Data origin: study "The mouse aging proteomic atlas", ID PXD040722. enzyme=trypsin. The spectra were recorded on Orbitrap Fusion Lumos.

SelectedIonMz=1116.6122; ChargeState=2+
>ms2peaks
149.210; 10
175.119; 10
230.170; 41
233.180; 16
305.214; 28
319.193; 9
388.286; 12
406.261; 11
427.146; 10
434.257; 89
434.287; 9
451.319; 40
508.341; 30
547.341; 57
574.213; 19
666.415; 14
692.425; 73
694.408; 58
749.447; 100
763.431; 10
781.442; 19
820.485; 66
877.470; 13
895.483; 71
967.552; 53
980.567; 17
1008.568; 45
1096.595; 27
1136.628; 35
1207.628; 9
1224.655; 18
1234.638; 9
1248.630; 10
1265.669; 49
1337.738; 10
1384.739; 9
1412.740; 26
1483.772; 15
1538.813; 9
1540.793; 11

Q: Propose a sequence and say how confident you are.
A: (+304.21)-ELFSNLQEFAGPSGK(+304.21)
Confidence: very high, 99%

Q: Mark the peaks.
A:
| m/z | ion |
|---|---|
| 305.214 | tag ion |
| 406.261 | a1 |
| 434.257 | b1 |
| 451.319 | y1 |
| 508.341 | y2 |
| 547.341 | b2 |
| 666.415 | a3 |
| 692.425 | y4 |
| 694.408 | b3 |
| 749.447 | y5 |
| 763.431 | b4-H2O |
| 781.442 | b4 |
| 820.485 | y6 |
| 877.470 | b5-H2O |
| 895.483 | b5 |
| 967.552 | y7 |
| 980.567 | a6 |
| 1008.568 | b6 |
| 1096.595 | y8 |
| 1136.628 | b7 |
| 1207.628 | y9-NH3 |
| 1224.655 | y9 |
| 1265.669 | b8 |
| 1337.738 | y10 |
| 1384.739 | a9 |
| 1412.740 | b9 |
| 1483.772 | b10 |
| 1538.813 | y12 |
| 1540.793 | b11 |

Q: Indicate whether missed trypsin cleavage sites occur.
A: There are none.

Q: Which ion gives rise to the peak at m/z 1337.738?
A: The peak at m/z 1337.738 belongs to y10, i.e. the last 10 residues (LQEFAGPSGK), charge 1+.

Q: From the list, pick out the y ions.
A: y1, y2, y4, y5, y6, y7, y8, y9, y10 and y12.

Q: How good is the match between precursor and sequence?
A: Calc. m/z 1116.6114, error +0.7 ppm.